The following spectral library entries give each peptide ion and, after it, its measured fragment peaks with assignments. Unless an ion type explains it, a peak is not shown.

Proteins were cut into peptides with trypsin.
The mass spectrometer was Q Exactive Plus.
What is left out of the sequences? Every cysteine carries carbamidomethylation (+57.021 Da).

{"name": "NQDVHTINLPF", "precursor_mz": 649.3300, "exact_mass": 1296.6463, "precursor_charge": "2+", "peaks": {"1035.521": [163, "b9"], "1018.479": [47, "b9-NH3"], "1017.514": [16, "b9-H2O"], "1007.520": [49, "a9"], "922.436": [272, "b8"], "905.409": [21, "b8-NH3"], "904.423": [53, "b8-H2O"], "808.388": [51, "b7"], "790.380": [67, "b7-H2O"], "780.396": [15, "a7"], "695.311": [65, "b6"], "677.301": [24, "b6-H2O"], "594.260": [66, "b5"], "566.271": [19, "a5"], "466.239": [56, "internal HTIN"], "461.725": [14, "b8++"], "457.204": [18, "b4"], "453.208": [20, "b8-NH3++"], "376.221": [24, "y3"], "358.136": [24, "b3"], "263.139": [1000, "y2"], "245.128": [18, "y2-H2O"], "243.108": [39, "b2"], "239.114": [21, "internal HT"], "226.081": [14, "b2-NH3"], "166.087": [12, "y1"], "120.081": [191, "imm(F)"], "110.072": [94, "imm(H)"]}}
Probability correct: 0.99

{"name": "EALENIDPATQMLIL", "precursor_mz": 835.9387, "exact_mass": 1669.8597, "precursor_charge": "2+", "peaks": {"1313.600": [448, "b12"], "1295.591": [109, "b12-H2O"], "1182.560": [885, "b11"], "1164.539": [174, "b11-H2O"], "1054.497": [107, "b10"], "953.465": [408, "b9"], "785.368": [1000, "b7"], "767.357": [155, "b7-H2O"], "670.342": [578, "b6"], "653.317": [124, "b6-NH3"], "652.327": [362, "b6-H2O"], "642.329": [474, "internal PATQML"], "557.257": [295, "b5"], "540.226": [104, "b5-NH3"], "539.242": [142, "b5-H2O"], "529.242": [478, "internal PATQM"], "472.201": [109, "internal ENID"], "443.215": [165, "b4"], "425.203": [135, "b4-H2O"], "398.202": [459, "internal PATQ"], "314.170": [146, "b3"], "296.159": [170, "b3-H2O"], "270.144": [317, "internal PAT"], "252.134": [653, "internal PAT-H2O"], "245.185": [502, "y2"], "227.175": [339, "y2-H2O"], "201.086": [411, "b2"], "183.075": [106, "b2-H2O"]}}
Probability correct: 0.99

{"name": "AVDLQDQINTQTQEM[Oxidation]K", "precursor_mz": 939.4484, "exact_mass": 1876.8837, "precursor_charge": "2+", "peaks": {"1479.662": [95, "y12"], "1351.617": [371, "y11"], "1287.617": [274, "y11-CH4SO"], "1236.583": [55, "y10"], "1219.564": [165, "y10-NH3"], "1108.534": [157, "y9"], "995.440": [518, "y8"], "931.450": [196, "y8-CH4SO"], "881.403": [208, "y7"], "763.325": [53, "y6-NH3"], "652.295": [309, "y5"], "642.306": [77, "b6"], "588.295": [153, "y5-CH4SO"], "551.249": [74, "y4"], "527.281": [63, "b5"], "399.224": [72, "b4"], "372.150": [54, "internal QDQ"], "371.228": [167, "a4"], "357.174": [75, "internal DLQ"], "294.147": [174, "y2"], "286.139": [1000, "b3"], "244.092": [73, "internal QD"], "229.117": [62, "internal DL"], "201.123": [162, "internal DL-CO"], "171.113": [331, "b2"], "143.118": [158, "a2"]}}
Probability correct: 0.99